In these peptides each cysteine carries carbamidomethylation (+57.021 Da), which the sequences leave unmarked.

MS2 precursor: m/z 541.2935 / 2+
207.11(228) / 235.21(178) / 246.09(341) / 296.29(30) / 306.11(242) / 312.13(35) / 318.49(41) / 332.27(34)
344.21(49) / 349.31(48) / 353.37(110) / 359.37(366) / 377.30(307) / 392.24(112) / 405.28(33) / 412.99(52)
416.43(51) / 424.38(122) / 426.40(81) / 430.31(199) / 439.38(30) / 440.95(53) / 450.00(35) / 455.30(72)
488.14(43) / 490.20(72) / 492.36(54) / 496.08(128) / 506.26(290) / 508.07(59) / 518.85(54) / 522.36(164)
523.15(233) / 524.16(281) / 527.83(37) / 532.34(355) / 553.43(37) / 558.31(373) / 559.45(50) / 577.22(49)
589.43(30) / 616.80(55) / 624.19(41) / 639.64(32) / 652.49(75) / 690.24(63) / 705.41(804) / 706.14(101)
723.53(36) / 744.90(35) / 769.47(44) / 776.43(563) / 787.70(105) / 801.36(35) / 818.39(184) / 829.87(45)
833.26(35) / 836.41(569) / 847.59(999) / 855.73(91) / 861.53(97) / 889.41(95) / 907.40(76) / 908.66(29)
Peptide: SFAAFQALAR [0.99]
Chemical formula: C50H76N14O13 | Mass error: +0.8 ppm | Matched intensity: 72% | Cleavages seen: 8 of 9 | Organism: Serendipita vermifera | Observed mass: 1080.572 Da
Labelled peaks:
m/z 207.11: a2
m/z 235.21: b2
m/z 246.09: y2
m/z 306.11: b3
m/z 353.37: y6++
m/z 359.37: y3
m/z 377.30: b4
m/z 424.38: y8++
m/z 430.31: y4
m/z 506.26: b5-H2O
m/z 524.16: b5
m/z 532.34: p-H2O++
m/z 558.31: y5
m/z 559.45: y5 isotope
m/z 705.41: y6
m/z 776.43: y7
m/z 818.39: b8-H2O
m/z 836.41: b8
m/z 847.59: y8
m/z 889.41: b9-H2O
m/z 907.40: b9

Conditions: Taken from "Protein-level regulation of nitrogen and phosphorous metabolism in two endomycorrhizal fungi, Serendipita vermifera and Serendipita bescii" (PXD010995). Source organism: Serendipita vermifera MAFF 305830. Protein cleavage by trypsin. Low-resolution MS/MS; allow 0.5 m/z on fragment masses.